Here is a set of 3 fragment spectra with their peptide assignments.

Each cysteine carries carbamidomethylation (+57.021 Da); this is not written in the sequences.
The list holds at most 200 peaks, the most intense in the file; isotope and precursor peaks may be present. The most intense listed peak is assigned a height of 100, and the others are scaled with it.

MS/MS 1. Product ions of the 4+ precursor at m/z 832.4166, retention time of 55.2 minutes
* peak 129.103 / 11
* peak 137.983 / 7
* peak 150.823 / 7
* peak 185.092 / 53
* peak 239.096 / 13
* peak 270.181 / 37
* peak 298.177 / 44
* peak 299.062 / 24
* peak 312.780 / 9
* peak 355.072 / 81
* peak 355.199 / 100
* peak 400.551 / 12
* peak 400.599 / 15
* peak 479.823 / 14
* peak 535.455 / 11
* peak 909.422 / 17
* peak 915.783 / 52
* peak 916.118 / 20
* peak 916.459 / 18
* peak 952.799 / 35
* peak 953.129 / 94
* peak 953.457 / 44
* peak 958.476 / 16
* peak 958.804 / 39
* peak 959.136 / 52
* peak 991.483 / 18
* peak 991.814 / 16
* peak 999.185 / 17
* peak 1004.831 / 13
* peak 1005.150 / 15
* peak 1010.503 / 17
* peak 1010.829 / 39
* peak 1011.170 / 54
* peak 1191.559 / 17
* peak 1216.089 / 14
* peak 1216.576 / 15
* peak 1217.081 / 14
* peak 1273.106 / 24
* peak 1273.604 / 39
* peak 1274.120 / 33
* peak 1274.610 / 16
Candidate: [Acetyl]-AALGVQSINWQTAFNRQAHHTDKFSSQEL
Probability: 90%
Close rivals: -
Calculated monoisotopic mass: 3325.6228 Da
Mass error: +4.3 ppm
Source protein: Protein-glutamine gamma-glutamyltransferase E (TGM3, Q08188)
Neutral mass: 3325.637 Da
Annotated peaks: 185.092: b2, 270.181: a3, 298.177: b3, 355.199: b4, 915.783: y23^3, 916.118: y23^3 M+1, 916.459: y23^3 M+2, 958.476: y24^3, 958.804: y24^3 M+1, 959.136: y24^3 M+2, 991.483: y25^3, 991.814: y25^3 M+1, 1010.503: y26^3, 1010.829: y26^3 M+1, 1011.170: y26^3 M+2, 1191.559: y10, 1216.089: y20^2, 1273.106: y21^2, 1273.604: y21^2 M+1

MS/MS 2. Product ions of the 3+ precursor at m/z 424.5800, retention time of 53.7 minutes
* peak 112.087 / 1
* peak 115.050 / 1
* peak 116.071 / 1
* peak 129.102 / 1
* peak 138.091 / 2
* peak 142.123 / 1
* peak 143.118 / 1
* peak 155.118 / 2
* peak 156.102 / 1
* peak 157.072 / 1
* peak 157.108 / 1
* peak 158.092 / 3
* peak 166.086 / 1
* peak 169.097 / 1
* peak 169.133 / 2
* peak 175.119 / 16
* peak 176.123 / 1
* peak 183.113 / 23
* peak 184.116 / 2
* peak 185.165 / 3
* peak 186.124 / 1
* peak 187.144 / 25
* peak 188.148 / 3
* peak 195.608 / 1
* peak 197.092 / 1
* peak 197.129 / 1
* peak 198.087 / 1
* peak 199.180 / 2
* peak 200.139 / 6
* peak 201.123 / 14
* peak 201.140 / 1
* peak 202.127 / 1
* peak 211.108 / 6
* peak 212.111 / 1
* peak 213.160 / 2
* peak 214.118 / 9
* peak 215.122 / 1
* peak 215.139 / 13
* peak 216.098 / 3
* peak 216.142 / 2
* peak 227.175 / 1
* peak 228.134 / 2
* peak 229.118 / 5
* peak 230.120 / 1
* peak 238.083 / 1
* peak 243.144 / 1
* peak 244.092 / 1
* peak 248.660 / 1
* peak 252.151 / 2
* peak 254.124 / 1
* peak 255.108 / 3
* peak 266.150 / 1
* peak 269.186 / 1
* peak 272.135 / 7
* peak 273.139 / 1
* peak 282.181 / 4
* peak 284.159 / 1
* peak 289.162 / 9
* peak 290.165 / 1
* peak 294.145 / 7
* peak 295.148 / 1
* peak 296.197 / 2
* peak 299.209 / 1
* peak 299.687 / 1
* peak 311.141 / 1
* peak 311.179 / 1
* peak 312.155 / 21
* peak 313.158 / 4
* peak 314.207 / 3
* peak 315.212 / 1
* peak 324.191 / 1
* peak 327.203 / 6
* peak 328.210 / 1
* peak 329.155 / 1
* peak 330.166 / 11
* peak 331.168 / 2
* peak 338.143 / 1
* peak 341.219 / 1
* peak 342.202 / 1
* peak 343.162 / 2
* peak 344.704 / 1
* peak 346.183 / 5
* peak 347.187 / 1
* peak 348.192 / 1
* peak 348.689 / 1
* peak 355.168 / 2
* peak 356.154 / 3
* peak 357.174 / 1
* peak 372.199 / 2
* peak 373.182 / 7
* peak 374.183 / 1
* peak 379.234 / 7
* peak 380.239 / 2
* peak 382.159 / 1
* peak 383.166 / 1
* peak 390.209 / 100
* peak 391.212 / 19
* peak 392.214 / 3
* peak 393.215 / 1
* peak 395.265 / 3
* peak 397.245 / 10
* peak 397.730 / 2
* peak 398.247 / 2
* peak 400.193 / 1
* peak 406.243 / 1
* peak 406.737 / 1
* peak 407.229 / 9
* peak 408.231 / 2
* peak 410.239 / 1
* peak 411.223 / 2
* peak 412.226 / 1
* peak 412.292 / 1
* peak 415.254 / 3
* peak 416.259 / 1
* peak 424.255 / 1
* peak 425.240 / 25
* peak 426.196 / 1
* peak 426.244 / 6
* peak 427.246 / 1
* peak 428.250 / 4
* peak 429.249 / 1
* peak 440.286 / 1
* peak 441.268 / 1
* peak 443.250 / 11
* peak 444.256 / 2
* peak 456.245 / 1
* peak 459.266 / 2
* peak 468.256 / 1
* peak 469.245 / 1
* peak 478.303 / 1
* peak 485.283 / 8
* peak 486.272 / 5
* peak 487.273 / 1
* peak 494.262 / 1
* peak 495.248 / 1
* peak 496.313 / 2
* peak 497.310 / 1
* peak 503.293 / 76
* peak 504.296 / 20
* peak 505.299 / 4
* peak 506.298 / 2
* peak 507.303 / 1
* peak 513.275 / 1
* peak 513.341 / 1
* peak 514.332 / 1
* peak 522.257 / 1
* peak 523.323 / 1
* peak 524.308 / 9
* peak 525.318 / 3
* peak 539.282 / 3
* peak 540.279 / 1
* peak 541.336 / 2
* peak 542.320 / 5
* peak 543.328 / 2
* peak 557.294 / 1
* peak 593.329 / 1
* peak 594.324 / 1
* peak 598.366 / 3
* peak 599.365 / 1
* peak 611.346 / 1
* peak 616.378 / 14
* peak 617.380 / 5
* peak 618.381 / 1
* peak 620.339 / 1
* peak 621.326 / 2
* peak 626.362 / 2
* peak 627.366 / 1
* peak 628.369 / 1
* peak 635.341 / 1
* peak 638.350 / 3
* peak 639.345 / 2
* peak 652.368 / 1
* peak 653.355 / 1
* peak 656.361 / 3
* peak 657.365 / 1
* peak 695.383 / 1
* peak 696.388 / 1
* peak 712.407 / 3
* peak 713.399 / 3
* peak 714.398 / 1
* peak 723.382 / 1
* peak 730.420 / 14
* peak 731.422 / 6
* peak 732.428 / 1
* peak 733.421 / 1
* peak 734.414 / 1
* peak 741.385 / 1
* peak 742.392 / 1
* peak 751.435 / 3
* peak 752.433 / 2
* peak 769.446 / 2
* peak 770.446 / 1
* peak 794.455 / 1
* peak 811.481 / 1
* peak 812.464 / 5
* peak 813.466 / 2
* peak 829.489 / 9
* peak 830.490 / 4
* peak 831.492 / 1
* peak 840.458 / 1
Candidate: EVTIVNILTNR
Probability: 99%
Close rivals: -
Calculated monoisotopic mass: 1270.7245 Da
Mass error: -5.0 ppm
Source protein: Annexin A2 (ANXA2, P07355)
Neutral mass: 1270.718 Da
Annotated peaks: 112.087: Imm-R-17, 157.108: y1-18, 158.092: y1-17, 175.119: y1, 176.123: y1 M+1, 185.165: internal IV-28, 186.124: internal VN-28, 187.144: internal TI-28, 188.148: internal TI-28 M+1, 195.608: y3^2, 197.129: internal TI-18, 198.087: internal TN-18, 199.180: internal IL-28, 200.139: internal NI-28, 201.123: a2, 202.127: a2 M+1, 211.108: b2-18, 212.111: b2-18 M+1, 213.160: internal IV, 214.118: internal VN, 215.122: internal VN M+1, 215.139: internal TI, 216.098: internal TN, 216.142: internal TI M+1, 227.175: internal IL, 228.134: internal NI, 229.118: b2, 230.120: b2 M+1, 243.144: y4-18^2, 252.151: y4^2, 272.135: y2-17, 273.139: y2-17 M+1, 289.162: y2, 290.165: y2 M+1, 296.197: internal VTI-18, 299.687: y5-18^2, 312.155: b3-18, 313.158: b3-18 M+1, 314.207: internal VTI, 315.212: internal VTI M+1, 327.203: internal IVN, 328.210: internal IVN M+1, 330.166: b3, 331.168: b3 M+1, 341.219: internal NIL, 372.199: y3-18, 373.182: y3-17, 374.183: y3-17 M+1, 390.209: y3, 391.212: y3 M+1, 392.214: y3 M+2, 393.215: y3 M+3, 406.243: y7-18^2, 406.737: y7-17^2, 415.254: a4, 416.259: a4 M+1, 428.250: internal TIVN, 429.249: internal TIVN M+1, 440.286: internal IVNI, 443.250: b4, 444.256: b4 M+1, 485.283: y4-18, 486.272: y4-17, 487.273: y4-17 M+1, 503.293: y4, 504.296: y4 M+1, 505.299: y4 M+2, 506.298: y4 M+3, 524.308: b5-18, 542.320: b5, 543.328: b5 M+1, 598.366: y5-18, 599.365: y5-18 M+1, 616.378: y5, 617.380: y5 M+1, 618.381: y5 M+2, 628.369: a6, 638.350: b6-18, 656.361: b6, 657.365: b6 M+1, 712.407: y6-18, 713.399: y6-17, 714.398: y6-17 M+1, 730.420: y6, 731.422: y6 M+1, 732.428: y6 M+2, 751.435: b7-18, 752.433: b7-18 M+1, 769.446: b7, 770.446: b7 M+1, 811.481: y7-18, 812.464: y7-17, 813.466: y7-17 M+1, 829.489: y7, 830.490: y7 M+1, 831.492: y7 M+2

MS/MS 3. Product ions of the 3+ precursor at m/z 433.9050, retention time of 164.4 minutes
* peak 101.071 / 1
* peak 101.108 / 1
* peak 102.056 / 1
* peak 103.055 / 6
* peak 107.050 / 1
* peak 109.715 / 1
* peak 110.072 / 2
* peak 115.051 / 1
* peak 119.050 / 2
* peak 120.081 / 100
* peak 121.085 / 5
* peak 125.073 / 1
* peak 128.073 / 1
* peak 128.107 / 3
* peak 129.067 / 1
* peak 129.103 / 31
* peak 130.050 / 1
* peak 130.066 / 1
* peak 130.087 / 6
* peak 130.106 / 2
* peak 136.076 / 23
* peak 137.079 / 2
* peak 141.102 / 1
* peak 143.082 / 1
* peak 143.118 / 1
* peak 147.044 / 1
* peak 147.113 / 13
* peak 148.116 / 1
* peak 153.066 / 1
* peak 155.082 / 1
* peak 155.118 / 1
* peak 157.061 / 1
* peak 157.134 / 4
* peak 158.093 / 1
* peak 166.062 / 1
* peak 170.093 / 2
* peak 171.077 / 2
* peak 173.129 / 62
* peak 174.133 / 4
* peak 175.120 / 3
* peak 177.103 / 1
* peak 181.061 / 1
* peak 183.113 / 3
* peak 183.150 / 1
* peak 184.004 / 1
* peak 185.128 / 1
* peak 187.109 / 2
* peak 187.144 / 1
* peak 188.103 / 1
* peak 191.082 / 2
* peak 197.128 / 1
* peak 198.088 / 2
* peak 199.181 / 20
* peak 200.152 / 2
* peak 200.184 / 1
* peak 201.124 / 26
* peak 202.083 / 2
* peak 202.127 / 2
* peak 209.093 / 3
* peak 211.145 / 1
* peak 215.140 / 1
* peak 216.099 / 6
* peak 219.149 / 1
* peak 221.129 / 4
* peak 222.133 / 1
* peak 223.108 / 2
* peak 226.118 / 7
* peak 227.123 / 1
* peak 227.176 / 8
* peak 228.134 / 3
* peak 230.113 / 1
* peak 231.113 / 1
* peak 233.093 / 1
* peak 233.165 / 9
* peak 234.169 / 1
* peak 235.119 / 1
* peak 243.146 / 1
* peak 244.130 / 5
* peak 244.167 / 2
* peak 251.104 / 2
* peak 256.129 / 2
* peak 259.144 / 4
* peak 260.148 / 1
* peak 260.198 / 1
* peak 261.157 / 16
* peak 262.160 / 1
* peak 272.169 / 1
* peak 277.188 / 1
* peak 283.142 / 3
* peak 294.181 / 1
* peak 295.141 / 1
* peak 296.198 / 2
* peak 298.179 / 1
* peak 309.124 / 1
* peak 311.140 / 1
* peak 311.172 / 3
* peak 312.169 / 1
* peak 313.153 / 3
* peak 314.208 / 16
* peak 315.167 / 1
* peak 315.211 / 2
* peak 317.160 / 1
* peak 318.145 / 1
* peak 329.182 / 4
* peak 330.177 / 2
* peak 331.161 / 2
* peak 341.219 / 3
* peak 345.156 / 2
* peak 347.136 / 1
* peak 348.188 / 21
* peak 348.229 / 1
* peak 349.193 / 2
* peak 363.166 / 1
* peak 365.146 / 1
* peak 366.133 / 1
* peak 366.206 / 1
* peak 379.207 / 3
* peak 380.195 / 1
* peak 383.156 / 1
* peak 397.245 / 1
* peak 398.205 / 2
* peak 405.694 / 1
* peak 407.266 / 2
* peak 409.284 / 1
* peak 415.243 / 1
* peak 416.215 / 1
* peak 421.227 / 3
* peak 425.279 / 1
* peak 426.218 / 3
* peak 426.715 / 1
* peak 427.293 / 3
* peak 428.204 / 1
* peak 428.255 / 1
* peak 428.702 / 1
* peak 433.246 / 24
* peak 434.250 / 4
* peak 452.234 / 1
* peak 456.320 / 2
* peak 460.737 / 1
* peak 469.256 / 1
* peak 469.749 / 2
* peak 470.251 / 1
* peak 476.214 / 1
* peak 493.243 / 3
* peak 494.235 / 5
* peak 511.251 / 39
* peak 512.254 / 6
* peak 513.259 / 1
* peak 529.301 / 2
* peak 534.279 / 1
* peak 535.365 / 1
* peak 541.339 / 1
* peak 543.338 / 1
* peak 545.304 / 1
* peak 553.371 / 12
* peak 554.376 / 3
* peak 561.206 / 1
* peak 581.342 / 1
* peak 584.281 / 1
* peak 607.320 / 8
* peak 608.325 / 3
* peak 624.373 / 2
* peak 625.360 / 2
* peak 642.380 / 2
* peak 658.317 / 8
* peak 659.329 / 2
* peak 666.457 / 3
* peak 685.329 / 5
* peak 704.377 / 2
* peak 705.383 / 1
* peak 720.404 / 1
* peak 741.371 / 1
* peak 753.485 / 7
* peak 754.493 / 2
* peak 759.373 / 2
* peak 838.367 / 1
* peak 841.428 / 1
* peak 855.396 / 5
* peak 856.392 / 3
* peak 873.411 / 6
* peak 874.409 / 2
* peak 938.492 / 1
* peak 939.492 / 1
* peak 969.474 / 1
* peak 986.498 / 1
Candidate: SLIINTFYSNK
Probability: 99%
Close rivals: -
Calculated monoisotopic mass: 1298.6871 Da
Mass error: +4.7 ppm
Neutral mass: 1298.693 Da
Annotated peaks: 101.108: Imm-K, 120.081: Imm-F, 121.085: Imm-F M+1, 129.103: y1-18, 130.087: y1-17, 136.076: Imm-Y, 137.079: Imm-Y M+1, 147.113: y1, 148.116: y1 M+1, 173.129: a2, 174.133: a2 M+1, 183.113: b2-18, 188.103: internal NT-28, 198.088: internal NT-18, 199.181: internal LI-28, 200.184: internal LI-28 M+1, 201.124: b2, 202.083: internal SN, 202.127: b2 M+1, 216.099: internal NT, 223.108: internal YS-28, 227.176: internal LI, 228.134: internal IN, 233.093: internal YS-18, 243.146: y2-18, 244.130: y2-17, 251.104: internal YS, 256.129: y4^2, 261.157: y2, 262.160: y2 M+1, 283.142: internal FY-28, 296.198: b3-18, 311.140: internal FY, 311.172: internal INT-18, 314.208: b3, 315.211: b3 M+1, 329.182: internal INT, 330.177: y3-18, 331.161: y3-17, 341.219: internal IIN, 345.156: internal NTF-18, 347.136: internal YSN-18, 348.188: y3, 349.193: y3 M+1, 363.166: internal NTF, 365.146: internal YSN, 409.284: b4-18, 427.293: b4, 428.204: y7-18^2, 428.702: y7-18^2 M+1, 493.243: y4-18, 494.235: y4-17, 511.251: y4, 512.254: y4 M+1, 513.259: y4 M+2, 541.339: b5, 624.373: b6-18, 625.360: b6-17, 642.380: b6, 658.317: y5, 741.371: y6-18, 759.373: y6, 855.396: y7-18, 856.392: y7-18 M+1, 873.411: y7, 874.409: y7 M+1, 969.474: y8-17, 986.498: y8

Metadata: organism=Homo sapiens. Fragmented using HCD.